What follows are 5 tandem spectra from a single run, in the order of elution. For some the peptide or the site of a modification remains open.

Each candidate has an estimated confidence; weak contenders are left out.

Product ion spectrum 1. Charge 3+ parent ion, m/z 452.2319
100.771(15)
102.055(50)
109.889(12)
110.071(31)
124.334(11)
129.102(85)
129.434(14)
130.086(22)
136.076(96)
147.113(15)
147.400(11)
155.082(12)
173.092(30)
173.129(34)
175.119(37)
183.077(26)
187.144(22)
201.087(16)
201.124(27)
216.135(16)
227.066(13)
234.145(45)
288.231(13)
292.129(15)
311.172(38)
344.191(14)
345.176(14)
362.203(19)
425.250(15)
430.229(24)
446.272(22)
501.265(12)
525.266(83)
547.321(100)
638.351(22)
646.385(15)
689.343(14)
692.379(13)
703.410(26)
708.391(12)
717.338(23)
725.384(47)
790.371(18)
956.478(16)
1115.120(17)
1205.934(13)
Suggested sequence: SKAE[Methyl]AESLYQSK (more likely than not) / SK[Methyl]AEAESLYQSK (less likely)
Same sequence; the site is what is uncertain.
Fragment matches (top candidate): imm. E (102.055); y1-H2O (129.102); y1-NH3 (130.086); imm. Y (136.076); y1 (147.113); y3-NH3 2+ (173.092); b2 (216.135); y2 (234.145); y3-H2O (344.191); y3-NH3 (345.176); y3 (362.203); b4 (430.229); b5 (501.265); y4 (525.266); y5 (638.351); a7 (689.343); b7 (717.338); y6 (725.384)

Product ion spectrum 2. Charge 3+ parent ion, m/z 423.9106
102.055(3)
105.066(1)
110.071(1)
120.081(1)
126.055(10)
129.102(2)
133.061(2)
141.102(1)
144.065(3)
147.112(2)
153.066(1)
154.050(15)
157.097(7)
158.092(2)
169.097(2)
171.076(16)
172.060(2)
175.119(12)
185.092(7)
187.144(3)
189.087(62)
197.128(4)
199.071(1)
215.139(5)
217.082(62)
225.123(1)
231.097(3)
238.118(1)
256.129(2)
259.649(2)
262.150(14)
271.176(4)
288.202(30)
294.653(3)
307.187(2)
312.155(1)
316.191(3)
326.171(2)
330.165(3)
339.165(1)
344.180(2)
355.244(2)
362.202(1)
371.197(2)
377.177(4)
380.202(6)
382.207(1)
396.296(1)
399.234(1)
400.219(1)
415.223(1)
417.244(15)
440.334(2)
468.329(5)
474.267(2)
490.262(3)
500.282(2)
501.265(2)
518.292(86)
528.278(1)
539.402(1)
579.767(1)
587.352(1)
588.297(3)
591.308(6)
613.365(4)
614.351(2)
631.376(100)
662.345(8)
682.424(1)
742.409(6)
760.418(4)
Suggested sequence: RVVIVDPETNK (less likely)
Fragment matches: imm. E (102.055); b2-NH3 2+ (120.081); y1-H2O (129.102); y1 (147.112); y5 2+ (294.653); b3 (355.244); y3 (362.202); a4 (440.334); b4 (468.329); y5 (588.297); b6 (682.424)

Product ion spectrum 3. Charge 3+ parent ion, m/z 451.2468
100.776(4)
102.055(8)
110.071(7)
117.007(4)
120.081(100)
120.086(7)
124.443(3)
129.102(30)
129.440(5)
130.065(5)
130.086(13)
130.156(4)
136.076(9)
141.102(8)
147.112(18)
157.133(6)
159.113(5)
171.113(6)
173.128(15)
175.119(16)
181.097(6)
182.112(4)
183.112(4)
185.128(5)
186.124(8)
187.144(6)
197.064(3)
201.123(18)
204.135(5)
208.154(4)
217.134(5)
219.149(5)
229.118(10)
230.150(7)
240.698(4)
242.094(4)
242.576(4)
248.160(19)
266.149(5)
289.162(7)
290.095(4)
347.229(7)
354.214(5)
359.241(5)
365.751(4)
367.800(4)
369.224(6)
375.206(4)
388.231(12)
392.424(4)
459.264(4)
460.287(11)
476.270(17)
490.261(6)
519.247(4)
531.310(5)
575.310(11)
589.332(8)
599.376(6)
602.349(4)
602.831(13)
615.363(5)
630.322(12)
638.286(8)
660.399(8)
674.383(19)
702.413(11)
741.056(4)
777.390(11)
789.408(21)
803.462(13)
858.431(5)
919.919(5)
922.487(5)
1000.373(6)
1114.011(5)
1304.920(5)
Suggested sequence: FPK[Carbamidomethyl]AEFVEVTK (more likely than not)
Fragment matches: imm. E (102.055); imm. F (120.081); y1-H2O (129.102); y1-NH3 (130.086); y1 (147.112); a2 (217.134); y2-H2O (230.150); y2 (248.160); y3 (347.229); int PK[Carbamidomethyl]A (354.214); y4 (476.270); y10 2+ (602.831); b5 (630.322); b6 (777.390); y8 (922.487)

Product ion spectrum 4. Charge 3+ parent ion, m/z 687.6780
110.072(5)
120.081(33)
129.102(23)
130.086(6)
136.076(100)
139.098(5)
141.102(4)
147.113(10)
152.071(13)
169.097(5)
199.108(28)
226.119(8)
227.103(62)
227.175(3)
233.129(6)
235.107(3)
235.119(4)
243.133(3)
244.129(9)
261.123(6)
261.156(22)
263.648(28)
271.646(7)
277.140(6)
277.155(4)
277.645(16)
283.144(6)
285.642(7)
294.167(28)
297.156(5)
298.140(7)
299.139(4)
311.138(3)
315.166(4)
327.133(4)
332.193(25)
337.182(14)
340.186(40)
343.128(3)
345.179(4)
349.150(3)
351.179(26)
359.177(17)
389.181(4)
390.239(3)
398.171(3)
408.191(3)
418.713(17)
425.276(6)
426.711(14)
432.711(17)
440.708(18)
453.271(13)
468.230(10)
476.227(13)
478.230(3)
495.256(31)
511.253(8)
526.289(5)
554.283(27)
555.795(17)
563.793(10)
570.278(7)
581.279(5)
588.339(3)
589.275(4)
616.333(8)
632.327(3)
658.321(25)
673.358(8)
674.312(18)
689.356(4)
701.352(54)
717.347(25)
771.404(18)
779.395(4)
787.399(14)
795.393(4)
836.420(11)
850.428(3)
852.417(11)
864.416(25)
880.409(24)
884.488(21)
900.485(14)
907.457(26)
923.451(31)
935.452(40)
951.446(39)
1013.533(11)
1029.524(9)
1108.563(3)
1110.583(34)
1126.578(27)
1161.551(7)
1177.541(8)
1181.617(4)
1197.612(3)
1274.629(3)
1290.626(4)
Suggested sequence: RHPYFYAP[Oxidation]ELLYYANK (about even) / RHP[Oxidation]YFYAPELLYYANK (less likely)
Same sequence; the site is what is uncertain.
Fragment matches (top candidate): imm. H (110.072); imm. F (120.081); y1-H2O (129.102); y1-NH3 (130.086); imm. Y (136.076); y1 (147.113); int LL (227.175); int PY-CO (233.129); int YA (235.107); int HP (235.119); int EL (243.133); y2-NH3 (244.129); int PY (261.123); y2 (261.156); b2-NH3 (277.140); int LY (277.155); b4 2+ (277.645); int YF-CO (283.144); b2 (294.167); int YY-CO (299.139); int YF (311.138); y3-NH3 (315.166); int YY (327.133); y3 (332.193); int YAN (349.150); b5 2+ (351.179); int LLY (390.239); int YYA (398.171); int PYF (408.191); b6 2+ (432.711); b7 2+ (468.230); y4-NH3 (478.230); y4 (495.256); int LYYA (511.253); a4 (526.289); b4 (554.283); y9 2+ (563.793); b9 2+ (589.275); int P[Oxidation]ELLY (632.327); y5 (658.321); a5 (673.358); b5 (701.352); y6 (771.404); int P[Oxidation]ELLYY (795.393); a6 (836.420); b6 (864.416); y7 (884.488); a7 (907.457); b7 (935.452); y8 (1013.533); y9-H2O (1108.563); y9 (1126.578); b9 (1177.541); y10 (1197.612); b10 (1290.626)

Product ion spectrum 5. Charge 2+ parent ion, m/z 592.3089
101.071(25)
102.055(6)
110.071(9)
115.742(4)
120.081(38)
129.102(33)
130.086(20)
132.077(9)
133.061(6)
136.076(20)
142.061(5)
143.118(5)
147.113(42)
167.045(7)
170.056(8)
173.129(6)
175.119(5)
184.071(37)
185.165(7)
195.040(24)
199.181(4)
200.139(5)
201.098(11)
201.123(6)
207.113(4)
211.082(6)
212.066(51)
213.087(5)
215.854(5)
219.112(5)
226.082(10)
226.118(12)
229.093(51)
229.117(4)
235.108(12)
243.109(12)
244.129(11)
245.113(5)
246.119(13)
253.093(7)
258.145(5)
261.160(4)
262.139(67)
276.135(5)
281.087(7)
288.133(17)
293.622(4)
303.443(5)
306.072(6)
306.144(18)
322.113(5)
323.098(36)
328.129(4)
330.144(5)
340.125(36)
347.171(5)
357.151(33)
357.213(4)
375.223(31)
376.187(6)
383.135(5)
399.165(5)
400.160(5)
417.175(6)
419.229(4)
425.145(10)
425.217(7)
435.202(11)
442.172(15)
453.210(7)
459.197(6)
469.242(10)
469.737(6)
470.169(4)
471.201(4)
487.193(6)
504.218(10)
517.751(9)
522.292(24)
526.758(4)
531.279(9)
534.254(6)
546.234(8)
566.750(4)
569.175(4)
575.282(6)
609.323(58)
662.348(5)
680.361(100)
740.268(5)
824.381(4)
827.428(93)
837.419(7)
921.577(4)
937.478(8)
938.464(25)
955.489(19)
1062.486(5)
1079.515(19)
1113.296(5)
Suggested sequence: NNKFASFIDK (almost certain)
Mods: none
Bonds covered: 8 of 9
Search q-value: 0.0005
Fragment matches: imm. F (120.081); y1-H2O (129.102); y1-NH3 (130.086); y1 (147.113); a2 (201.098); int ID-CO (201.123); int SF-CO (207.113); b2-H2O (211.082); b2-NH3 (212.066); int FA (219.112); b2 (229.093); int ID (229.117); int SF (235.108); y2-H2O (244.129); y2-NH3 (245.113); int FI (261.160); y2 (262.139); int FAS-H2O (288.133); int FAS (306.144); y3-H2O (357.213); y3 (375.223); int FID (376.187); int ASFI (419.229); int FASF (453.210); y4 (522.292); y5 (609.323); y6-H2O (662.348); y6 (680.361); y7 (827.428)

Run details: Species in the dataset: Homo sapiens and Mycobacterium tuberculosis H37Rv. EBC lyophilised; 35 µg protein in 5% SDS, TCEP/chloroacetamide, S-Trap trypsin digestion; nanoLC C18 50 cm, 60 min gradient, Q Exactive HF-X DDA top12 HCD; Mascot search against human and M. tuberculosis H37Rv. Sample details: material: exhaled breath condensate; extract: total protein, trypsin digest. The peptides come from proteins digested with trypsin. Acquisition was done on Q Exactive HF-X.